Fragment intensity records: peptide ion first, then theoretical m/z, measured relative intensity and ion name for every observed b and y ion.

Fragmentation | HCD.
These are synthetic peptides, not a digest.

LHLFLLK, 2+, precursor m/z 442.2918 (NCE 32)
(147.113, 569) [y1+]
(251.150, 999) [b2+]
(260.197, 390) [y2+]
(364.234, 360) [b3+]
(373.281, 150) [y3+]
(385.750, 819) [y6++]
(511.303, 440) [b4+]
(520.349, 200) [y4+]
(624.387, 340) [b5+]
(633.433, 470) [y5+]
(737.471, 30) [b6+]
(770.492, 80) [y6+]

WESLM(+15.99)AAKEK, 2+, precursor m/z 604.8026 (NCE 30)
(147.113, 120) [y1+]
(276.155, 90) [y2+]
(316.129, 460) [b2+]
(347.184, 10) [y6++]
(403.161, 110) [b3+]
(404.250, 90) [y3+]
(447.242, 130) [y8++]
(475.287, 70) [y4+]
(511.763, 80) [y9++]
(546.325, 140) [y5+]
(693.360, 180) [y6+]
(805.355, 10) [b7+]
(806.444, 110) [y7+]
(893.476, 999) [y8+]
(1022.519, 300) [y9+]
(1062.492, 50) [b9+]

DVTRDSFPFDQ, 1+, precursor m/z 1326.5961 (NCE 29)
(262.103, 10) [y2+]
(472.251, 50) [b4+]
(506.225, 220) [y4+]
(587.278, 160) [b5+]
(653.293, 30) [y5+]
(674.310, 40) [b6+]
(821.379, 70) [b7+]
(1065.500, 50) [b9+]
(1112.501, 20) [y9+]
(1180.527, 999) [b10+]
(1211.569, 190) [y10+]

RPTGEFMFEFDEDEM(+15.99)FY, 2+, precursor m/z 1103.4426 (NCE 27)
(182.081, 90) [y1+]
(254.161, 210) [b2+]
(329.150, 779) [y2+]
(476.185, 420) [y3+]
(541.273, 180) [b5+]
(548.250, 60) [b9++]
(605.228, 60) [y4+]
(679.298, 130) [b11++]
(688.341, 250) [b6+]
(743.819, 90) [b12++]
(801.332, 470) [b13++]
(819.382, 559) [b7+]
(865.854, 999) [b14++]
(939.371, 919) [b15++]
(966.450, 709) [b8+]
(1012.906, 260) [b16++]
(1095.493, 839) [b9+]
(1242.561, 559) [b10+]
(1357.588, 420) [b11+]
(1387.503, 60) [y10+]
(1486.631, 290) [b12+]
(1601.658, 290) [b13+]
(1730.700, 230) [b14+]

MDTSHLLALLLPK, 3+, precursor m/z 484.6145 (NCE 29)
(147.113, 106) [y1+]
(244.166, 999) [y2+]
(247.075, 149) [b2+]
(343.152, 42) [b6++]
(357.250, 106) [y3+]
(384.273, 42) [y7++]
(470.334, 128) [y4+]
(509.345, 213) [y9++]
(552.861, 42) [y10++]
(572.213, 85) [b5+]
(583.418, 85) [y5+]
(603.384, 191) [y11++]
(654.455, 276) [y6+]
(660.898, 893) [y12++]
(685.297, 85) [b6+]
(767.539, 213) [y7+]
(869.419, 42) [b8+]
(880.623, 128) [y8+]

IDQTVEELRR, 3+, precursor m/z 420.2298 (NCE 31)
(175.119, 190) [y1+]
(222.656, 20) [y3++]
(229.118, 60) [b2+]
(287.177, 30) [y4++]
(331.220, 20) [y2+]
(351.698, 30) [y5++]
(401.233, 80) [y6++]
(444.304, 10) [y3+]
(451.756, 200) [y7++]
(515.786, 490) [y8++]
(573.299, 999) [y9++]
(702.389, 20) [y5+]
(801.458, 20) [y6+]

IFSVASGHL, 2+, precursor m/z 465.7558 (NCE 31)
(132.102, 70) [y1+]
(207.111, 70) [y4++]
(261.160, 260) [b2+]
(269.161, 490) [y2+]
(326.182, 190) [y3+]
(348.192, 90) [b3+]
(400.208, 60) [b8++]
(413.214, 320) [y4+]
(484.251, 559) [y5+]
(583.320, 160) [y6+]
(670.352, 999) [y7+]
(799.410, 60) [b8+]
(817.420, 360) [y8+]

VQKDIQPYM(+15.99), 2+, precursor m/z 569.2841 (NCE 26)
(166.053, 280) [y1+]
(228.134, 160) [b2+]
(329.117, 140) [y2+]
(356.229, 20) [b3+]
(356.703, 10) [b6++]
(405.229, 60) [b7++]
(426.169, 999) [y3+]
(471.256, 60) [b4+]
(486.761, 30) [b8++]
(519.750, 40) [y8++]
(554.228, 90) [y4+]
(584.340, 110) [b5+]
(712.399, 340) [b6+]
(809.452, 20) [b7+]
(910.434, 180) [y7+]
(972.515, 80) [b8+]
(1038.492, 20) [y8+]

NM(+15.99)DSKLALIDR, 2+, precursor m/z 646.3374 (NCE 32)
(175.119, 500) [y1+]
(262.086, 330) [b2+]
(290.146, 170) [y2+]
(377.113, 150) [b3+]
(403.230, 250) [y3+]
(414.769, 40) [y7++]
(458.285, 150) [y8++]
(464.145, 100) [b4+]
(515.798, 170) [y9++]
(516.314, 410) [y4+]
(587.351, 929) [y5+]
(589.316, 320) [y10++]
(592.240, 40) [b5+]
(700.435, 999) [y6+]
(705.324, 60) [b6+]
(776.361, 40) [b7+]
(828.530, 280) [y7+]
(889.445, 40) [b8+]
(915.562, 400) [y8+]
(1002.529, 10) [b9+]
(1030.589, 549) [y9+]
(1117.556, 30) [b10+]